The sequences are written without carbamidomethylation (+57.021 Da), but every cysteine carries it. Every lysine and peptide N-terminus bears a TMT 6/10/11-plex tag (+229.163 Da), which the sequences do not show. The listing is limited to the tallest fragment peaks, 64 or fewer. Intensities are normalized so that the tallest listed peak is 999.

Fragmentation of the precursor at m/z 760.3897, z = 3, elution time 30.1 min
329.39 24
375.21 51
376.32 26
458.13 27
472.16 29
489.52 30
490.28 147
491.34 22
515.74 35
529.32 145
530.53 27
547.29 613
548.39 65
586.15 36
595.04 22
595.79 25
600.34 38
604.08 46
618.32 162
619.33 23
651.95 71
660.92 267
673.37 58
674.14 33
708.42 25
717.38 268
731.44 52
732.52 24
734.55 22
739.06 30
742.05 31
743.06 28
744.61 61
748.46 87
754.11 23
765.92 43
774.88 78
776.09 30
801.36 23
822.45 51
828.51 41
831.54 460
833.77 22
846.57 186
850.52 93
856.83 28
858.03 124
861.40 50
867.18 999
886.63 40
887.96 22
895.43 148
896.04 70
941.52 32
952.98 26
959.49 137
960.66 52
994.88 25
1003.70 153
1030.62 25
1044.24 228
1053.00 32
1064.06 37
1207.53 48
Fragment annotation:
y3: 375.21
y4: 490.28
y4 iso1: 491.34
b3: 529.32
y5: 547.29
y5 iso1: 548.39
y6-H2O: 600.34
y6: 618.32
y6 iso1: 619.33
b12 2+: 660.92
b5: 673.37
b13 2+: 717.38
y7: 731.44
y7 iso1: 732.52
b14 2+: 774.88
y8-H2O: 828.51
b15 2+: 831.54
y8: 846.57
b16-H2O 2+: 858.03
b7: 861.40
b16 2+: 867.18
b17 2+: 895.43
y9-H2O: 941.52
b18 2+: 952.98
y9: 959.49
y9 iso1: 960.66
b19 2+: 1003.70
b20-H2O 2+: 1044.24
b20 2+: 1053.00
b11: 1207.53
Peptide candidates:
#1 VEAGSSTSGSDIIDLAGDTVR	very high
Elemental formula: C91[13C]4H160N25[15N]O38 | Mass error: -0.8 ppm | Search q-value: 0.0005 | Species: Homo sapiens | Observed mass: 2278.147 Da | Residues whose order the peaks leave open: V1-A3, G4-S5, S6-T7, S8-D11

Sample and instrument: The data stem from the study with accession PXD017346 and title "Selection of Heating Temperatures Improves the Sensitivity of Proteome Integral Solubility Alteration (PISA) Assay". The sample comes from Homo sapiens. Experimental condition: material: cell line lysate. The peptides come from proteins digested with trypsin. The measurements used Orbitrap Fusion as the mass spectrometer and CID for fragmentation. Fragments were measured at unit resolution, so match them within 0.5 m/z.